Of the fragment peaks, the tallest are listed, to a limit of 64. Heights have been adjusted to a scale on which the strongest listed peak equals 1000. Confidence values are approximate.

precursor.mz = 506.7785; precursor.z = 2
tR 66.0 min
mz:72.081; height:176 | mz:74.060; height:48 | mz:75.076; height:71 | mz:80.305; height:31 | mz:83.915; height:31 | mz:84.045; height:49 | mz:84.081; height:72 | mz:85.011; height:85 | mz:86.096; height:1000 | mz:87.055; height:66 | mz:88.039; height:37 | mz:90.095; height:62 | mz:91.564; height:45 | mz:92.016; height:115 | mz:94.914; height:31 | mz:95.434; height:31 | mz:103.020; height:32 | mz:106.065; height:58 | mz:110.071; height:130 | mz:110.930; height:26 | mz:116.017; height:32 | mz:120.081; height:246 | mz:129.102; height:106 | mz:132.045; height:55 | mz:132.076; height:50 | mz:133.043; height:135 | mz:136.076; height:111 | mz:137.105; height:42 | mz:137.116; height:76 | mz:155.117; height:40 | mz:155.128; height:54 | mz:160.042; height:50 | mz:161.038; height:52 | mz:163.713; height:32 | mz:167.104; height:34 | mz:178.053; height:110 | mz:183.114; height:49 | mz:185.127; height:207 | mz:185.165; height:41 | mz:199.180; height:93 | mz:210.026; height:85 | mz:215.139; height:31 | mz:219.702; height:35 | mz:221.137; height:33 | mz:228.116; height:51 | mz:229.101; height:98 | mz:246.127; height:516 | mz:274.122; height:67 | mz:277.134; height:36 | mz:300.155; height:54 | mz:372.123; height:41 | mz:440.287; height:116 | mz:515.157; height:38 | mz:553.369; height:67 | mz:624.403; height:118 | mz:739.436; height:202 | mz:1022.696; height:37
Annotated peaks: 185.127: y1, 440.287: y4, 553.369: y5, 624.403: y6, 739.436: y7, 274.122: b2, 133.043: a1, 246.127: a2, 300.155: int LDA, 86.096: Imm-L/I, 88.039: Imm-D
Peptide call: C(+57.02)LDALAALR(+10.01)
Match probability: 99%
Monoisotopic mass: 1011.5411 Da | Precursor mass error: +1.4 ppm | Intensity explained: 46% | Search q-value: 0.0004 | Protein: Zinc finger RNA-binding protein (ZFR, Q96KR1) | Species: Homo sapiens | Measured neutral mass: 1011.542 Da | Order not shown by the fragments: C1-L2, A6-L8

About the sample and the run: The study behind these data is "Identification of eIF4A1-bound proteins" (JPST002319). Organism(s): Homo sapiens. Recorded for this sample: strain: HEK293; material: cells; extract: streptavidin pulldown; silac mix: light naive cells vs heavy SBP-tagged eIF4A1-expressing cells. For digestion, trypsin was used. Recorded on Q Exactive.